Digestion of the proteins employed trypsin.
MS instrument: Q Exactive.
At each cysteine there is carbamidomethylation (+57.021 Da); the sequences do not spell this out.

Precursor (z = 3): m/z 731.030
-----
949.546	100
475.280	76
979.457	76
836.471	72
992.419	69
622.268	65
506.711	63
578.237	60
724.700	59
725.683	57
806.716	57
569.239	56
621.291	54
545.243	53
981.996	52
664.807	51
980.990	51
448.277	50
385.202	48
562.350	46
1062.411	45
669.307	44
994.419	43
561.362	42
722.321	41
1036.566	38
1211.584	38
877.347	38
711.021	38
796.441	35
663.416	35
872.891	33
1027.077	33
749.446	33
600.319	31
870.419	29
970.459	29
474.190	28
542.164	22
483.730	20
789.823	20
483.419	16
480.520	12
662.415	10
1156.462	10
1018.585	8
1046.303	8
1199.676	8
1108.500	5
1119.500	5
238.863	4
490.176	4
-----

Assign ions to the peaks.
y4	448.28
y5 +L	561.36
y6 +T	662.42
y7 +S	749.45
y8 +S	836.47
y9 +L	949.55
y9++	475.28
y11++ +YS	600.32
y18++	980.99
b4	474.19
b9	992.42
b10++ +Y	578.24
b18++	979.46
y10-H2O	1018.59
b10-H2O++	569.24
b12-H2O++	669.31
b18-H2O++	970.46

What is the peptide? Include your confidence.
TEQDSKDSTYSLSSTLTLSK
Reliability: 99%

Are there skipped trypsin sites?
Yes, 1: after K6.

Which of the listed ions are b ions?
b4, b9, b10 and b18.

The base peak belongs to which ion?
That's y9 at m/z 949.546, in other words the last 9 residues (LSSTLTLSK), charge 1+.

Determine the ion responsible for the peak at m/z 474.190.
m/z 474.190, ion b4, the first 4 residues (TEQD), charge 1+.